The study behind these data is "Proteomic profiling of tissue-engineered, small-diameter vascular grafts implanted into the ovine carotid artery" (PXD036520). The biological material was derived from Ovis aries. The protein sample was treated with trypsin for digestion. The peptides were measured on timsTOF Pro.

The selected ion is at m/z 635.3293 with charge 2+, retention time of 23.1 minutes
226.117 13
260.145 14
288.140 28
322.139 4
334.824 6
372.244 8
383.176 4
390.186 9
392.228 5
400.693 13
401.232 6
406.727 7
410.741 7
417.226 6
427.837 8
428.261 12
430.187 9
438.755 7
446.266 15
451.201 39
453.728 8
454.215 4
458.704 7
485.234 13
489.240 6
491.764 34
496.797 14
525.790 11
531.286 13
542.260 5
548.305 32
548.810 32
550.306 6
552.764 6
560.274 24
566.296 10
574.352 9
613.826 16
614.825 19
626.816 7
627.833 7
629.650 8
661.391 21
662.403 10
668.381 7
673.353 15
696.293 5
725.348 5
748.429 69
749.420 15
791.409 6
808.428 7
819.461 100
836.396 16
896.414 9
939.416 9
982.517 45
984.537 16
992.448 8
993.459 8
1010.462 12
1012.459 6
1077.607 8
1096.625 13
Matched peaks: 390.186 = b(3)-18, 574.352 = y(5), 626.816 = precursor-17(2+), 661.391 = y(6), 696.293 = b(6), 748.429 = y(7), 992.448 = b(9)-18, 993.459 = b(9)-18 13C, 1010.462 = b(9)
Top hit: LMYNSSNTVLK (0.90)
Modified residues: none
Theoretical neutral mass: 1268.6435 Da
Intensity explained: 16%
Bond coverage: 4 of 10
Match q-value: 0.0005
Precursor neutral mass: 1268.644 Da
Residues the ladder does not order: L1-N4, N7-V9, L10-K11